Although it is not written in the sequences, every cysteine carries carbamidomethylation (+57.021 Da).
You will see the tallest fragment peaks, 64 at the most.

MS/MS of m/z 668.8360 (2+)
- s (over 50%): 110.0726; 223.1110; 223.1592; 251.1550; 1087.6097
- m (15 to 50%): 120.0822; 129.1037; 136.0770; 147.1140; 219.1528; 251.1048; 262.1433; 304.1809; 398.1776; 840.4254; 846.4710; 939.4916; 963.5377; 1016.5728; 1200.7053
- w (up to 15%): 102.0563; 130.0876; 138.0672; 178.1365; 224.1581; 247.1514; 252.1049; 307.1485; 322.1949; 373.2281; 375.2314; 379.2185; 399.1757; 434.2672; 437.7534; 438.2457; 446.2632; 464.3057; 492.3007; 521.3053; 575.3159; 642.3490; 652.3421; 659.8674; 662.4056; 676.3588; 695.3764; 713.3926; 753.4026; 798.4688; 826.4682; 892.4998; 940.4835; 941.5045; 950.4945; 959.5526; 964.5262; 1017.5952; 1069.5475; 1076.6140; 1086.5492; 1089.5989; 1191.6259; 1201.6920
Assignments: imm. F at 120.0822; y1-H2O at 129.1037; y1-NH3 at 130.0876; imm. Y at 136.0770; y1 at 147.1140; a2 at 223.1110; b2 at 251.1048; b3 at 398.1776; y4 at 434.2672; y5 at 521.3053; y6 at 652.3421; y7 at 753.4026; y8 at 840.4254; y9 at 939.4916; y10-NH3 at 1069.5475; y10 at 1086.5492
Best match: SYFVSTMSSSIK - almost certain
PTMs: none | Elemental formula: C59H93N13O20S | Calculated monoisotopic mass: 1335.6381 Da | Bonds covered: 8 of 11 | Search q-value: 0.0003 | Source protein: Core histone macro-H2A.1 (MACROH2A1, O75367) | Position in protein: 333-344 | Protein's organism: Homo sapiens | Measured neutral mass: 1335.657 Da

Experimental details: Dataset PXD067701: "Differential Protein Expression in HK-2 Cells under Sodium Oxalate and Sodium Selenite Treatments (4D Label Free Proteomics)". Sample from Homo sapiens. Sample details: strain: HK-2; material: cells; treatment: sodium oxalate. Cleavage enzyme: trypsin. Note that the data were acquired on Q Exactive with HCD fragmentation.